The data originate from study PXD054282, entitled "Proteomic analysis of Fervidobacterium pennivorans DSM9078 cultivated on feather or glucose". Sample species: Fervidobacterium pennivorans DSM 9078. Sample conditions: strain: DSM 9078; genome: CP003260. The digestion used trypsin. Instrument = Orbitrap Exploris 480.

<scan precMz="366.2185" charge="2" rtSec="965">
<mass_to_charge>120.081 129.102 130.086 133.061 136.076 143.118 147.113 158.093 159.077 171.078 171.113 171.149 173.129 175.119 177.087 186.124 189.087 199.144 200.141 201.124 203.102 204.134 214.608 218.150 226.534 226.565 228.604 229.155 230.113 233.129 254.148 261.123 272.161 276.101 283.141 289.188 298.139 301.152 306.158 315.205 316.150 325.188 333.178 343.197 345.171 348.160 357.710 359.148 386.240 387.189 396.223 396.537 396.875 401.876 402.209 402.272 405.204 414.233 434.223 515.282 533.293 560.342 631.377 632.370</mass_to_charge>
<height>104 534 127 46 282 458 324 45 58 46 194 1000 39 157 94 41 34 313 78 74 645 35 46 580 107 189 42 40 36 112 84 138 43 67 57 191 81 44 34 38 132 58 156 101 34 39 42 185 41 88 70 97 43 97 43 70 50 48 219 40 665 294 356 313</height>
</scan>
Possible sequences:
1) VVVTDAK | 99%
Formula: C32H58N8O11 | Calculated monoisotopic mass: 730.4225 Da | Error: -0.1 ppm | Matched intensity: 44% | Bond coverage: 5 of 6 | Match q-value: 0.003 | Source protein: Fervidolysin (fls, Q93LQ6) | Protein's organism: Fervidobacterium pennivorans | Residues the ladder does not order: none
Fragment matches:
y1 147.113
y2 218.150
y3 333.178
y4 434.223
y5 533.293
b2 199.144
y1-H2O 129.102
y1-NH3 130.086
y2-H2O 200.141
y2-NH3 201.124
y3-NH3 316.150
y5-H2O 515.282
a2 171.149
precursor-NH3++ 357.710
internal-VTDA 387.189